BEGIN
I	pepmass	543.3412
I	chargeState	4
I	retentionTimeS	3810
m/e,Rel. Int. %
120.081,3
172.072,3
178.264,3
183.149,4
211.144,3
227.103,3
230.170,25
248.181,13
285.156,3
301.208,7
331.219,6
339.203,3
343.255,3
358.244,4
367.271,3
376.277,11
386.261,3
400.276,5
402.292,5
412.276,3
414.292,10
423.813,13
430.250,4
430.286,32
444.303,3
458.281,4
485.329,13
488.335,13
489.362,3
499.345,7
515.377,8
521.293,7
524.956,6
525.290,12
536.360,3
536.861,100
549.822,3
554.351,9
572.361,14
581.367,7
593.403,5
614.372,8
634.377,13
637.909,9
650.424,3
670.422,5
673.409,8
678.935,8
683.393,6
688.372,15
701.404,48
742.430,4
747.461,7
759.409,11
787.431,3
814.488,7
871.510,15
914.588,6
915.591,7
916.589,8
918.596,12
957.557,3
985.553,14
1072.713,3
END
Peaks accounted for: 536.86 -> y_5 2+, 701.40 -> b_5, 230.17 -> whole tag, 871.51 -> b_7, 985.55 -> b_8, 572.36 -> b_4, 423.81 -> y_3 2+, 485.33 -> b_3, 488.34 -> y_4 2+, 376.28 -> y_1, 414.29 -> b_2, 554.35 -> b_4-H2O, 678.94 -> y_8 2+, 673.41 -> a_5, 301.21 -> b_1, 814.49 -> b_6, 683.39 -> b_5-H2O, 670.42 -> y_8-NH3 2+, 593.40 -> y_6 2+, 183.15 -> int LP-CO, 358.24 -> y_5 3+, 285.16 -> int LGN, 957.56 -> a_8, 650.42 -> y_7 2+, 367.27 -> y_2 2+, 1072.71 -> y_5, 211.14 -> int LP, 172.07 -> int GN, 227.10 -> int PE
Candidates:
1. (tmt)-AIASELGNLPELK(tmt)K(tmt) | very strong, 99%
Mods: a TMT 6/10/11-plex tag on the N-terminus, a TMT 6/10/11-plex tag on K13 and a TMT 6/10/11-plex tag on K14 | Chemical formula: C90[13C]12H175N20[15N]3O27 | Explained intensity: 59% | Bond coverage: 13 of 13 | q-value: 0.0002 | Neutral mass: 2169.336 Da | Residues whose order the peaks leave open: none

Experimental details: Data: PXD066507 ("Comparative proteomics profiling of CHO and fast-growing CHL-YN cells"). The sample originates from Cricetulus griseus. RIPA lysis, DTT/iodoacetamide, SP3 cleanup, on-bead trypsin digestion, TMT10plex labelling, pooling, basic reversed-phase fractionation into 24 fractions; nanoLC C18 90 min gradient, Orbitrap Fusion Lumos, data-dependent top-15 HCD MS2. Experimental condition: tmt channels: CHO-K1-IgG cells, CHL-YN-IgG cells, lung tissue (triplicates); fraction: 12. Enzyme used for proteolysis: trypsin. MS2 spectra: HCD, acquired on Orbitrap Fusion Lumos.